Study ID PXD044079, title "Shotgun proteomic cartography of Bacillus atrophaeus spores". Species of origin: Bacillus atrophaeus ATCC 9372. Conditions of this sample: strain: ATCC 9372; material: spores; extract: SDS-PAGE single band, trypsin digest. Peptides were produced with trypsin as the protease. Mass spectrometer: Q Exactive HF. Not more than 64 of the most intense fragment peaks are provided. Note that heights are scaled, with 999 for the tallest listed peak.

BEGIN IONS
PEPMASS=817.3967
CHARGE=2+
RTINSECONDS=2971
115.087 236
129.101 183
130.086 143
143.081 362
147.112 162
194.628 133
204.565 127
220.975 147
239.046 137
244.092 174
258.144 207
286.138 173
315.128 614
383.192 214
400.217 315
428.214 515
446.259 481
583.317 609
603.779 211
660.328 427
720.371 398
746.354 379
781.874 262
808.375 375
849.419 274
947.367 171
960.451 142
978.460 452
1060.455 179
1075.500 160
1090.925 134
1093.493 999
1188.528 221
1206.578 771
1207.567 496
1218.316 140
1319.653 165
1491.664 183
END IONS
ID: AAGDLLDEEHHGLEK
Estimated probability: 0.99
Modifications: none
Chemical formula: C69H108N20O26
Monoisotopic mass: 1632.7744 Da
Matched intensity: 76%
Species: Bacillus atrophaeus
Measured neutral mass: 1632.779 Da
Ion assignments:
- 115.087: a2
- 129.101: y1-H2O
- 130.086: y1-NH3
- 143.081: b2
- 147.112: y1
- 244.092: internal-AGD
- 258.144: y2-H2O
- 286.138: internal-GDL
- 315.128: b4
- 400.217: a5
- 428.214: b5
- 446.259: y4
- 583.317: y5
- 660.328: y11^2
- 720.371: y6
- 746.354: y13^2
- 781.874: y14^2
- 849.419: y7
- 960.451: y8-H2O
- 978.460: y8
- 1093.493: y9
- 1188.528: b11
- 1206.578: y10
- 1319.653: y11